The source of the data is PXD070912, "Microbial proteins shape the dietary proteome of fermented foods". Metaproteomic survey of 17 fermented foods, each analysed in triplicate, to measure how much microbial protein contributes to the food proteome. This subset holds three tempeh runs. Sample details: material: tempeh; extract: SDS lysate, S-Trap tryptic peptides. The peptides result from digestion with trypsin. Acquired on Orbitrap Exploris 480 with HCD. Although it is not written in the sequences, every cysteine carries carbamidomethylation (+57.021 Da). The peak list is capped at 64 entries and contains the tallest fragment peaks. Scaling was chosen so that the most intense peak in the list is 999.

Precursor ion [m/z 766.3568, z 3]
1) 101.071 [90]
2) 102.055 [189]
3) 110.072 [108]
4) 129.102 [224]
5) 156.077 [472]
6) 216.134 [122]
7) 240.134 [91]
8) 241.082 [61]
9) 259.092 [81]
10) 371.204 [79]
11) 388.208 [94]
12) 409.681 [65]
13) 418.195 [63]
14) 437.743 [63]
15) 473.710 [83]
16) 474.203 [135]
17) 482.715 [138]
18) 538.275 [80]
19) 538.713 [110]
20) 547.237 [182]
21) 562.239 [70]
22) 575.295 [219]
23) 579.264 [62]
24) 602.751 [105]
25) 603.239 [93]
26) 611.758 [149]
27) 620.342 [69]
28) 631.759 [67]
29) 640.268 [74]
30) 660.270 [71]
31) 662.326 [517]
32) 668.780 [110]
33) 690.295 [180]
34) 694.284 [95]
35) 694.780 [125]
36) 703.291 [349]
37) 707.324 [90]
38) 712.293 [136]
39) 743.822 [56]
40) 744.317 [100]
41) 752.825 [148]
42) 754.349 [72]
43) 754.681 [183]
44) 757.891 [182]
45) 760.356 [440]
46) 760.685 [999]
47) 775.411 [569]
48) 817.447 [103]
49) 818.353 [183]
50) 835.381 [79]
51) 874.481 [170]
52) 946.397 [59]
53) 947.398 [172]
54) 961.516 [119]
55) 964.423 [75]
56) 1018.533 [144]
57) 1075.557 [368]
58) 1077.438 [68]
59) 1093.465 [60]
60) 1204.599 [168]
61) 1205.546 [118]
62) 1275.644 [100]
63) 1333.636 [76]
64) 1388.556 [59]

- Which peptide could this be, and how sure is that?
  * QGQHQQQEEEGGSVLSGFSKH	99%

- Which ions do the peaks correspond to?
  101.071 -> a1 | 102.055 -> Imm-E | 110.072 -> Imm-H | 156.077 -> y1 | 216.134 -> SK internal | 241.082 -> EE-H2O internal | 259.092 -> EE internal | 371.204 -> y3 | 388.208 -> y7++ | 409.681 -> b7-NH3++ | 418.195 -> b7++ | 437.743 -> y8++ | 473.710 -> b8-H2O++ | 474.203 -> b8-NH3++ | 482.715 -> b8++ | 538.275 -> y11++ | 547.237 -> b9++ | 562.239 -> b5-NH3 | 575.295 -> y5 | 579.264 -> b5 | 602.751 -> b10-H2O++ | 611.758 -> b10++ | 631.759 -> b11-NH3++ | 640.268 -> b11++ | 660.270 -> b12-NH3++ | 662.326 -> y6 | 668.780 -> b12++ | 690.295 -> b6-NH3 | 703.291 -> b13-H2O++ | 707.324 -> b6 | 712.293 -> b13++ | 752.825 -> b14-H2O++ | 760.356 -> p-H2O+++ | 760.685 -> p-NH3+++ | 775.411 -> y7 | 818.353 -> b7-NH3 | 835.381 -> b7 | 874.481 -> y8 | 947.398 -> b8-NH3 | 961.516 -> y9 | 964.423 -> b8 | 1018.533 -> y10 | 1075.557 -> y11 | 1093.465 -> b9 | 1204.599 -> y12 | 1333.636 -> y13